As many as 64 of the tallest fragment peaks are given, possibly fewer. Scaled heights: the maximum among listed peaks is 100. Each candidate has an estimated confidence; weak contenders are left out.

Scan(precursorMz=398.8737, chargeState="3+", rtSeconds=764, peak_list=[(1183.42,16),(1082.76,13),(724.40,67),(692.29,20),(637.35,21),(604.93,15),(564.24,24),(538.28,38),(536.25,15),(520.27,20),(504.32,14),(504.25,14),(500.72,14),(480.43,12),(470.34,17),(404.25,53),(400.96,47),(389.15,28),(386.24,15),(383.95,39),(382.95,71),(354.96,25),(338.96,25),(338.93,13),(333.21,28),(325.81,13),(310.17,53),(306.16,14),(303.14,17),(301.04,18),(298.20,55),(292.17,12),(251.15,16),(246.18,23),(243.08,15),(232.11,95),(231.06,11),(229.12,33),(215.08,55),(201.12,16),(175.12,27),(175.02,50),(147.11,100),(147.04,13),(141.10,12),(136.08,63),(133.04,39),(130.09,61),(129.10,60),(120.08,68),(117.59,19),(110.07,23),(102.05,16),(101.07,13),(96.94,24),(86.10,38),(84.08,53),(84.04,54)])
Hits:
1. YRDEQVASVK, 99%
PTMs: none
Formula: C51H83N15O18
Mass error: -4.0 ppm
Share of listed intensity explained: 33%
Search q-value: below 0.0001
Protein: Uncharacterized protein (NITMOv2_0744, A0A0K2G8B8)
Position in protein: 400-409
Organism: Nitrospira moscoviensis
Neutral mass: 1193.599 Da
Order taken from the database: Y1-E4
Fragment matches:
m/z 147.11: y1
m/z 246.18: y2
m/z 333.21: y3
m/z 404.25: y4
m/z 564.24: b4
m/z 692.29: b5
m/z 129.10: y1-H2O
m/z 130.09: y1-NH3
m/z 386.24: y4-H2O
m/z 303.14: b2-NH3
m/z 84.04: Imm-E-H2O
m/z 84.08: Imm-K-NH3
m/z 101.07: Imm-Q
m/z 102.05: Imm-E
m/z 136.08: Imm-Y

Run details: Sample: Nitrospira moscoviensis. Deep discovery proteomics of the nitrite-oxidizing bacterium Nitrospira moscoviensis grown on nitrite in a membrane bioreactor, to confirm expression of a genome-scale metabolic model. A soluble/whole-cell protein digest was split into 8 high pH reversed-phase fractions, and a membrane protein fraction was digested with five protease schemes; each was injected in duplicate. Sample details: run type: fraction series; strain: M-1; genome: NZ_CP011801.1; material: cells; medium: NOB mineral salts medium with nitrite; setting: membrane bioreactor, steady state; extract: soluble protein fraction, high pH reversed-phase fractionated; fraction: high pH fraction 8. The proteins underwent trypsin digestion. The mass spectrometer used for acquisition was Q Exactive.